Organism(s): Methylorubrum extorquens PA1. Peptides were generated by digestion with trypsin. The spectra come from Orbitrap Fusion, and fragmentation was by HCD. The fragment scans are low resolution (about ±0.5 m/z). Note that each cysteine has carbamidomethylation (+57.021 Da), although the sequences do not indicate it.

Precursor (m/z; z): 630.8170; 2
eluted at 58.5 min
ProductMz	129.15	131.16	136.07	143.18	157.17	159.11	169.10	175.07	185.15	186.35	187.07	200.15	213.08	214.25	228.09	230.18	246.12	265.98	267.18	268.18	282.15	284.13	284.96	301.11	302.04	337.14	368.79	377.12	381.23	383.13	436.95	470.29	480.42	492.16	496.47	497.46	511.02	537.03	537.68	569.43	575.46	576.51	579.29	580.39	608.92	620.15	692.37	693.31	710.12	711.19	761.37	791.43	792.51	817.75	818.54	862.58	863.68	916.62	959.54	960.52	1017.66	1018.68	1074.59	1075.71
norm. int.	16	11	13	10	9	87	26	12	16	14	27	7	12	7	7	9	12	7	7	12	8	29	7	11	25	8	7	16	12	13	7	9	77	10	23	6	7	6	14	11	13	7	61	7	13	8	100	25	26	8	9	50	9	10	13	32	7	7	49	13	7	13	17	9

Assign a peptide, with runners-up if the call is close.
SVDPAVLSDMAR - high, 99%

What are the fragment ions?
175.07 -> y1, 246.12 -> y2, 377.12 -> y3, 492.16 -> y4, 579.29 -> y5, 692.37 -> y6, 791.43 -> y7, 862.58 -> y8, 959.54 -> y9, 480.42 -> y9^2, 1074.59 -> y10, 187.07 -> b2, 302.04 -> b3, 470.29 -> b5, 569.43 -> b6, 157.17 -> y1-18, 228.09 -> y2-18, 169.10 -> b2-18, 284.13 -> b3-18, 381.23 -> b4-18, 159.11 -> a2, 580.39 -> y5 isotope, 693.31 -> y6 isotope, 792.51 -> y7 isotope, 863.68 -> y8 isotope, 960.52 -> y9 isotope, 1075.71 -> y10 isotope

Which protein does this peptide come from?
Flagellar biosynthesis protein FliO (KEC54_14715, A0AAX3W8U3), residues 266 to 277.

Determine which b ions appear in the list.
b2, b3, b5 and b6.

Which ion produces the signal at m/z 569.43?
m/z 569.43, ion b6, the first 6 residues (SVDPAV), charge 1+.